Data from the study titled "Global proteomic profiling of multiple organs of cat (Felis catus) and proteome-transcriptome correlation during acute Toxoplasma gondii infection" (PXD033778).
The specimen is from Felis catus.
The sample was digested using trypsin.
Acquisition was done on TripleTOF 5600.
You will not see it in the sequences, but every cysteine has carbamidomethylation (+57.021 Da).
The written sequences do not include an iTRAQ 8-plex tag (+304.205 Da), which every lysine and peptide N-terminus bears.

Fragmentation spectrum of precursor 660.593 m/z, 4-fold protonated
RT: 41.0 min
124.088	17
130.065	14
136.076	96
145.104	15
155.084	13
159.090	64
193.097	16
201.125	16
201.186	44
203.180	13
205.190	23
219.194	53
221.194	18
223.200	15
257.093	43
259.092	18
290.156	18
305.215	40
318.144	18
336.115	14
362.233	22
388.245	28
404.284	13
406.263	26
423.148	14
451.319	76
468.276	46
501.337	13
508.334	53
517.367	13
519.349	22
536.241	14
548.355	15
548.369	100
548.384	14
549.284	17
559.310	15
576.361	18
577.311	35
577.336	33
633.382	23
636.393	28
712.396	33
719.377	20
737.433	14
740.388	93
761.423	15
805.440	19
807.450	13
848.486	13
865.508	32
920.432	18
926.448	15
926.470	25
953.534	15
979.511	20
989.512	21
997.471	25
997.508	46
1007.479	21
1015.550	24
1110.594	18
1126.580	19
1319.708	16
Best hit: GSQYWALSGYDIEPGYPK
Conf.: probable
Monoisotopic mass: 2638.3529 Da
Intensity explained: 40%
Bond coverage: 8 of 17
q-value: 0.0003
Protein match: Peptidase metallopeptidase domain-containing protein (MMP8, A0ABI7YIB1)
Residues: 349-366
Organism: Felis catus
Observed mass: 2638.343 Da
Annotated peaks: [(548.369, "y2+"), (136.076, "immonium Y"), (740.388, "b4+"), (451.319, "y1+"), (159.090, "immonium W"), (997.508, "b6+"), (305.215, "tag ion"), (712.396, "a4+"), (865.508, "y5+"), (926.470, "b5+"), (362.233, "b1+"), (1110.594, "b7+"), (318.144, "internal-PGY"), (559.310, "b3-H2O+"), (848.486, "y5-NH3+")]